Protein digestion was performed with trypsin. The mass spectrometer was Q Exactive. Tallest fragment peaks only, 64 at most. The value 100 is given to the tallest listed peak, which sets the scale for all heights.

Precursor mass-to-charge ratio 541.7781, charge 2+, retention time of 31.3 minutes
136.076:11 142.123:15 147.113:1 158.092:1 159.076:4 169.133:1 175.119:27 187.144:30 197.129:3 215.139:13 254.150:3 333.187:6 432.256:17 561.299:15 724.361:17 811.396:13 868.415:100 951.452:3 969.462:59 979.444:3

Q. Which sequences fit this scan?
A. ITGSYEVSAR (near certain, 99%)

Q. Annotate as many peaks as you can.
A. Imm-Y = 136.076 | y1-NH3 = 158.092 | int TG = 159.076 | y1 = 175.119 | a2 = 187.144 | b2-H2O = 197.129 | b2 = 215.139 | b3-H2O = 254.150 | y3 = 333.187 | y4 = 432.256 | y5 = 561.299 | y6 = 724.361 | y7 = 811.396 | y8 = 868.415 | y9-H2O = 951.452 | y9 = 969.462

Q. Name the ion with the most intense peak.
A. m/z 868.415 is y8: the last 8 residues (GSYEVSAR), charge 1+.